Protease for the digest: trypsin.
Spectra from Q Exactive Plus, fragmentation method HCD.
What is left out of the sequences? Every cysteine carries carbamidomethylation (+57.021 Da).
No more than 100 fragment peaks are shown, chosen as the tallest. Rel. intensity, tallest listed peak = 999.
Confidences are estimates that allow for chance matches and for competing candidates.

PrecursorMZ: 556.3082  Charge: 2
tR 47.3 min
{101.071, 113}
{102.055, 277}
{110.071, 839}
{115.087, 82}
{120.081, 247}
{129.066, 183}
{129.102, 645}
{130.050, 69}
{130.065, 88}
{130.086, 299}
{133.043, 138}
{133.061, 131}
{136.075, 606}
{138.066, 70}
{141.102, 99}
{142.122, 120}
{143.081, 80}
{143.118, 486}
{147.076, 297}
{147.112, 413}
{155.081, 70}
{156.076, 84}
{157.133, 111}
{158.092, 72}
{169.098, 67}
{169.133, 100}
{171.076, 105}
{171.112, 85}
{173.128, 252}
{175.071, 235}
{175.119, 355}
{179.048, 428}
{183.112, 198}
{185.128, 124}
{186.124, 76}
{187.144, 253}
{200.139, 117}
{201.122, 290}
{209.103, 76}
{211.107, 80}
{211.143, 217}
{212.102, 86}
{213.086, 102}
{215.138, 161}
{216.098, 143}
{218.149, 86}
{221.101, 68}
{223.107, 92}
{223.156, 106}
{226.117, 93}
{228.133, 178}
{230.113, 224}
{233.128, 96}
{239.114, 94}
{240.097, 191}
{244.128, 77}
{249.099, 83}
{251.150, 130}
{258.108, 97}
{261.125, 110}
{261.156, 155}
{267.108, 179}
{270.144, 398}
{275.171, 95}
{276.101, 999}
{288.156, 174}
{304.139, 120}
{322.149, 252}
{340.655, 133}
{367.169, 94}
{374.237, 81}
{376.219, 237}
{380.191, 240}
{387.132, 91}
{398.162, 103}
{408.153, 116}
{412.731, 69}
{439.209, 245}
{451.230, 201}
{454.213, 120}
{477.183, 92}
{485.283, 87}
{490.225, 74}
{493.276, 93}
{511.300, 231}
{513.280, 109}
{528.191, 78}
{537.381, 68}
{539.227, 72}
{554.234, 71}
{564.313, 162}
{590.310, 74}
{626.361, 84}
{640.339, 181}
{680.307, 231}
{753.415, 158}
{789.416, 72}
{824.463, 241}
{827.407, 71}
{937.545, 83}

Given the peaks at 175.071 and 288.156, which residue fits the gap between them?
Gap of 113.085 observed, consistent with residue mass 113.084 for leucine or isoleucine (L/I).

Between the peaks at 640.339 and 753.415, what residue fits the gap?
Observed difference: 113.076. Matching residue: leucine or isoleucine (L/I). Residue mass: 113.084.

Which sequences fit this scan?
SSLAIEHLNK
Confidence in the match: 0.99

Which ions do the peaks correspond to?
110.071 (immonium H) | 129.102 (y1-H2O+) | 147.112 (y1+) | 270.144 (b3-H2O+) | 130.086 (y1-NH3+) | 147.076 (a2+) | 102.055 (immonium E) | 824.463 (y7+) | 380.191 (internal IEH) | 175.071 (b2+) | 511.300 (y4+) | 451.230 (internal AIEH) | 640.339 (y5+) | 288.156 (b3+) | 753.415 (y6+) | 261.156 (y2+) | 493.276 (internal IEHL) | 937.545 (y8+) | 374.237 (y3+) | 244.128 (y2-NH3+) | 412.731 (y7++)